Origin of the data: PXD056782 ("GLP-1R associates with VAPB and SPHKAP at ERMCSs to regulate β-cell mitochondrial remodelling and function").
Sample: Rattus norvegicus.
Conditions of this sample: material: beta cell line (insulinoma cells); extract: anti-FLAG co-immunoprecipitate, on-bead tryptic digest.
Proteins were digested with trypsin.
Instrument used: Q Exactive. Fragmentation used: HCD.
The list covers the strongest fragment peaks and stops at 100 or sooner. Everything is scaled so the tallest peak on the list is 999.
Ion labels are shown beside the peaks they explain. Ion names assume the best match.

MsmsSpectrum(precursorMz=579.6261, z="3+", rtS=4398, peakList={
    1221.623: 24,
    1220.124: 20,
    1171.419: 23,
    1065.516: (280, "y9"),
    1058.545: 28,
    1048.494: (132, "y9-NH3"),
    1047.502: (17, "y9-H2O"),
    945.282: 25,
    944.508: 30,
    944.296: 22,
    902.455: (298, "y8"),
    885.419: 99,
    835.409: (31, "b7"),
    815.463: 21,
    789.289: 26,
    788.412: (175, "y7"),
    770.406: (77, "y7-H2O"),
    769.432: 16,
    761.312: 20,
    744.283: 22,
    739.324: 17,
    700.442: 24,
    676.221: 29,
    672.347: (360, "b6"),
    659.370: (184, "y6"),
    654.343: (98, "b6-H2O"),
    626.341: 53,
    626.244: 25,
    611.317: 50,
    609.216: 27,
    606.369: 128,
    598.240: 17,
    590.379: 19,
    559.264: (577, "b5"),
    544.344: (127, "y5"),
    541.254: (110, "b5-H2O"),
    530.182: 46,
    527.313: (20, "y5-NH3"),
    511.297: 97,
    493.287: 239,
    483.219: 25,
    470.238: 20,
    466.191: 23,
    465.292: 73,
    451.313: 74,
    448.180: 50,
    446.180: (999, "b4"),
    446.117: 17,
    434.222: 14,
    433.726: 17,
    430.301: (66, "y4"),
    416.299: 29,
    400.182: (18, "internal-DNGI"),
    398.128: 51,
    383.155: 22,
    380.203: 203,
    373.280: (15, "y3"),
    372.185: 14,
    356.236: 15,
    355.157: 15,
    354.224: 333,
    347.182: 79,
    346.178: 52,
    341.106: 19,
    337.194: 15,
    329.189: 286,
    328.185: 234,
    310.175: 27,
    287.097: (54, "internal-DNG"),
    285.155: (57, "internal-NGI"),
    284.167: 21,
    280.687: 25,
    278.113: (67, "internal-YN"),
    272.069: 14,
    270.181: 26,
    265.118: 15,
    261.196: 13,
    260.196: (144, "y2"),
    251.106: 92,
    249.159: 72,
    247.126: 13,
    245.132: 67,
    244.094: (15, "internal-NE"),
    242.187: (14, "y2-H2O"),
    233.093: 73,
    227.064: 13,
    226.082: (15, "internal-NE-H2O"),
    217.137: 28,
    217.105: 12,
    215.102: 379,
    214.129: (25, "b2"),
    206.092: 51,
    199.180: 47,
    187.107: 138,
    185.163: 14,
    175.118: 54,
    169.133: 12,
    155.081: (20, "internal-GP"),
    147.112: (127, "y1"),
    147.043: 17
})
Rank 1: RGPC(diox)IIYNEDNGIIK (strong)
Theoretical neutral mass: 1735.8563 Da
Error: +0.1 ppm
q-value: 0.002
Residues the ladder does not order: R1-G2, P3-C4